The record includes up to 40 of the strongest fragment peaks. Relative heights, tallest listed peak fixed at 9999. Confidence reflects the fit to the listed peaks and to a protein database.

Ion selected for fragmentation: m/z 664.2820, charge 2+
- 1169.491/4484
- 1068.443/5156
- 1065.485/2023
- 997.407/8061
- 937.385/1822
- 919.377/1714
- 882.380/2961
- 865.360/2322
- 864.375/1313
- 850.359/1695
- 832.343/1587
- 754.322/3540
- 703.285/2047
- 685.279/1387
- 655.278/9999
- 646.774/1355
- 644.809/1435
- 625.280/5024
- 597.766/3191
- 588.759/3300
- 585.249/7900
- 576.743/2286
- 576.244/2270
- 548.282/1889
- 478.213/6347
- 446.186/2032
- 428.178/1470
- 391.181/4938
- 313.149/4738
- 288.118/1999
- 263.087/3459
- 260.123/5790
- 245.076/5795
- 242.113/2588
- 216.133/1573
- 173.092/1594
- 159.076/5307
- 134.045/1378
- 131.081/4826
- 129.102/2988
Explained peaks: 131.08 = a2 | 134.05 = y1 | 159.08 = b2 | 173.09 = internal-AT | 216.13 = internal-SK | 242.11 = b3-H2O | 245.08 = y2-H2O | 260.12 = b3 | 263.09 = y2 | 288.12 = internal-TAD | 313.15 = b4-H2O | 391.18 = y3 | 428.18 = b5-H2O | 446.19 = b5 | 478.21 = y4 | 576.24 = y10-H2O 2+ | 576.74 = y10-H2O 2+ isotope | 585.25 = y10 2+ | 588.76 = b11-H2O 2+ | 597.77 = b11 2+ | 625.28 = y5 | 655.28 = parent-H2O 2+ | 685.28 = b7-H2O | 703.29 = b7 | 754.32 = y6 | 832.34 = b8-H2O | 850.36 = b8 | 864.38 = y7-H2O | 865.36 = y7-NH3 | 882.38 = y7 | 919.38 = b9-H2O | 937.39 = b9 | 997.41 = y8 | 1065.49 = b10 | 1068.44 = y9 | 1169.49 = y10
Sequences that fit:
* SATADQEFSKED [99%]
Modified residues: none | Formula: C54H82N14O25 | Error: -6.1 ppm | Bond coverage: 10 of 11 | Protein match: 4'-phosphopantetheine phosphatase (PANK4, Q9NVE7) | Order taken from the database: S1-A2

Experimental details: The biological material was derived from Homo sapiens. How were the ions fragmented? By HCD.